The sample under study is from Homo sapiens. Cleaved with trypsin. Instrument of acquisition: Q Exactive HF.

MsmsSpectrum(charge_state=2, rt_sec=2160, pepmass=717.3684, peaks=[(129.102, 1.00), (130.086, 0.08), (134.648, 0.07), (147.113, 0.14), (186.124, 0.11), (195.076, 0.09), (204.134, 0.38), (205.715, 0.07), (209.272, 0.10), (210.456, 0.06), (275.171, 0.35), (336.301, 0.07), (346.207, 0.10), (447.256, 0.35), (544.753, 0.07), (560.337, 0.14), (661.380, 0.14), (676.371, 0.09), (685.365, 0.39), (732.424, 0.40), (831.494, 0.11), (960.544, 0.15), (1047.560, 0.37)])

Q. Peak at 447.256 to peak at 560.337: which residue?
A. gap=113.081; residue=leucine or isoleucine (L/I); residue mass=113.084

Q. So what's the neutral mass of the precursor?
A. In daltons, 1432.722, from (m/z − 1.00728) × 2.

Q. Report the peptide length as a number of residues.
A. A total of 14 residues.

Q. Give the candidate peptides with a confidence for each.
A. [-17.0265]-QM[+15.9949]KSEVATLTAAGK, 0.99

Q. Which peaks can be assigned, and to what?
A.
y1: 147.113
y2: 204.134
y3: 275.171
y4: 346.207
y5: 447.256
y6: 560.337
y7: 661.380
y8: 732.424
y9: 831.494
y10: 960.544
y11: 1047.560
y1-H2O: 129.102
y1-NH3: 130.086
y2-H2O: 186.124
b2-CH4SO: 195.076
p-CH4SO 2+: 685.365